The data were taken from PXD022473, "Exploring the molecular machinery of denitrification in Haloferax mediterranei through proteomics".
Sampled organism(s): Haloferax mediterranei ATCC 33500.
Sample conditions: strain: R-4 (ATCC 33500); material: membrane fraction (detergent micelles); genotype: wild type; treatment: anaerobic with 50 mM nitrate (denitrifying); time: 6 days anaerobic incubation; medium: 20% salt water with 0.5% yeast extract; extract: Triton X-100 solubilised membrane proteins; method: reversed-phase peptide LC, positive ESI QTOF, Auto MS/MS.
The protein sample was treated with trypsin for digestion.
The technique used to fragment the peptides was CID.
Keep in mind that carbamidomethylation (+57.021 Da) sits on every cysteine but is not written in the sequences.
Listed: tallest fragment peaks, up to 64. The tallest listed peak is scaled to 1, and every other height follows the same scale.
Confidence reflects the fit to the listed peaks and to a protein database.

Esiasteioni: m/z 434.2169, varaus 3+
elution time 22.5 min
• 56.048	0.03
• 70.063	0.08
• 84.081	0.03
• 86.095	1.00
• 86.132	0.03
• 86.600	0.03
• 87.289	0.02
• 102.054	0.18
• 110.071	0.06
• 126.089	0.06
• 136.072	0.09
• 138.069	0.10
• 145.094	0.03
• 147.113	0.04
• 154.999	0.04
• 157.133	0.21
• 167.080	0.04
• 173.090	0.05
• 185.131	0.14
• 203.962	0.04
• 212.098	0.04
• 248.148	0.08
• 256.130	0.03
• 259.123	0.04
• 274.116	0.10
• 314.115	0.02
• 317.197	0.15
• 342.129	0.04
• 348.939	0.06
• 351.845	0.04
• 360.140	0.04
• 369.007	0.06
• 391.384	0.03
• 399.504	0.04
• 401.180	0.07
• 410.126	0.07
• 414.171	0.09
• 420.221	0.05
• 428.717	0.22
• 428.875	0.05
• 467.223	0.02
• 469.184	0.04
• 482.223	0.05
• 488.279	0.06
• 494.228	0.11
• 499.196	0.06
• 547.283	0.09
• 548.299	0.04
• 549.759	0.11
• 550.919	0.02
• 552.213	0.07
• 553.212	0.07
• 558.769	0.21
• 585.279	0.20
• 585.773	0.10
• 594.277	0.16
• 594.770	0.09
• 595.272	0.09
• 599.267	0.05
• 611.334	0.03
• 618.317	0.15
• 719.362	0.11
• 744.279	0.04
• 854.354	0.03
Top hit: LAEMHTATEAAR - 99%
PTMs: none; Molecular formula: C53H89N17O19S; Theoretical neutral mass: 1299.6241 Da; Precursor mass error: +3.6 ppm; Share of listed intensity explained: 59%; Backbone bonds with an ion: 8 of 11; Measured neutral mass: 1299.629 Da; Stretches of unproven order: T8-E9, A10-R12
Peak identities: 86.10: immonium L/I, 102.05: immonium E, 110.07: immonium H, 157.13: a2, 173.09: int. TA, 185.13: b2, 317.20: y3, 428.72: y8(2+), 469.18: int. AEMH, 494.23: y9(2+), 499.20: int. EMHT, 547.28: y5, 549.76: y10-H2O(2+), 558.77: y10(2+), 585.28: y11-H2O(2+), 585.77: y11-NH3(2+), 594.28: y11(2+), 618.32: y6, 719.36: y7